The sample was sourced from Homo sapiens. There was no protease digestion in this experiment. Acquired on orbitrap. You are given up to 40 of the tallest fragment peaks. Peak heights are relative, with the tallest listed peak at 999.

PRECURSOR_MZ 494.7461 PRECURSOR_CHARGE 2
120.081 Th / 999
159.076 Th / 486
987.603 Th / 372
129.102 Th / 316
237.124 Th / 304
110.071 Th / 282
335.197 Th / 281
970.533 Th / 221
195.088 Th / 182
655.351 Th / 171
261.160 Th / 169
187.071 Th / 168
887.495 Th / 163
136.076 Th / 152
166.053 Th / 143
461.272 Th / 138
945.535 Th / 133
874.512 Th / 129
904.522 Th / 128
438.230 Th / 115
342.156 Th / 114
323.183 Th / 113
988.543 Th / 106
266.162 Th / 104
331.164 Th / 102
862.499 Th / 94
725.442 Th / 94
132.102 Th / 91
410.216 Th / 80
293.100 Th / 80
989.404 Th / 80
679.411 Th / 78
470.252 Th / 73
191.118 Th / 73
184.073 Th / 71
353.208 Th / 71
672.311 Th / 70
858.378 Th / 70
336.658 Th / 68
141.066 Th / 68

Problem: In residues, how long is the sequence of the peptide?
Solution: 9 residues in total.

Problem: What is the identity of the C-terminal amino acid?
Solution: Leucine or isoleucine, written L/I.

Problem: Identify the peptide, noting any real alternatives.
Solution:
1) DAFGHKSNI	98%

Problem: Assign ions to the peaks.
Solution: immonium H at 110.071 | immonium F at 120.081 | y1 at 132.102 | a2 at 159.076 | b2 at 187.071 | int GHK at 323.183 | int FGH at 342.156 | int GHKS at 410.216 | y4 at 461.272 | int FGHK at 470.252 | y6 at 655.351

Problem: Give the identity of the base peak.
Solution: The peak at m/z 120.081 is assigned to immonium F, which represents the immonium ion of phenylalanine.

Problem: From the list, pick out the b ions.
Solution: b2.

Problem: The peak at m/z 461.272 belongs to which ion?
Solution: That peak, m/z 461.272, is y4: the last 4 residues (KSNI), charge 1+.